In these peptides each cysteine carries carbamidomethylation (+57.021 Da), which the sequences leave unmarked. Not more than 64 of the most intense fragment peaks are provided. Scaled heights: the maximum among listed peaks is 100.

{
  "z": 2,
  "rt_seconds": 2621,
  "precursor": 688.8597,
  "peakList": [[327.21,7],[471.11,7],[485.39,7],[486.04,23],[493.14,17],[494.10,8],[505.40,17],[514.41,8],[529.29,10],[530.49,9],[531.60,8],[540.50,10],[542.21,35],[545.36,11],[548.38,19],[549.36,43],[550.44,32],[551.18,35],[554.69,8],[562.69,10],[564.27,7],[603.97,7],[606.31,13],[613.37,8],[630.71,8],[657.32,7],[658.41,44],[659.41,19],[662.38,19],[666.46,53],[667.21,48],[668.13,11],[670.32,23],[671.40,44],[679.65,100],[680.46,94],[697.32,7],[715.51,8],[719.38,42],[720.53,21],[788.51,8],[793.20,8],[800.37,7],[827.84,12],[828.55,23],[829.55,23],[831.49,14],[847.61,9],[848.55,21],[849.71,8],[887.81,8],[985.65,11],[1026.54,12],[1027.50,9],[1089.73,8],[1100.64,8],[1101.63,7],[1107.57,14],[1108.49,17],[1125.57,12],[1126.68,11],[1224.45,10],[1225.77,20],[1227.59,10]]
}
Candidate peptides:
1. FEDHEGLPTVVK[+6.0201] - 0.99
Molecular formula: C56[13C]6H95N15O20
Monoisotopic mass: 1375.7079 Da
Matched intensity: 42%
Backbone bonds with an ion: 9 of 11
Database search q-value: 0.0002
Source protein: Cysteine--tRNA ligase, cytoplasmic (Cars1, Q9ER72)
Location: 712-723
Organism: Mus musculus
Measured neutral mass: 1375.705 Da
Annotation: 529.29 (b4), 549.36 (y5), 551.18 (y10^2+), 658.41 (b5), 659.41 (b5 iso1), 662.38 (y6), 679.65 (precursor-H2O^2+), 697.32 (b6-H2O), 719.38 (y7), 720.53 (y7 iso1), 800.37 (a7), 828.55 (b7), 831.49 (y8-NH3), 848.55 (y8), 849.71 (y8 iso1), 985.65 (y9), 1026.54 (b9), 1027.50 (b9 iso1), 1100.64 (y10), 1101.63 (y10 iso1), 1107.57 (b10-H2O), 1125.57 (b10), 1224.45 (b11)

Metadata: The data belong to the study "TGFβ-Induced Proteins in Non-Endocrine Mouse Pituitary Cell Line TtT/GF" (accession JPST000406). Taxon: Mus musculus. Sample conditions: strain: TtT/GF; material: cultured cells; silac mix: vehicle (light) and TGFβ (heavy); fraction: fraction 4. The digest was prepared with trypsin. MS/MS acquired on LTQ Orbitrap. Fragment m/z values are accurate only to about 0.5.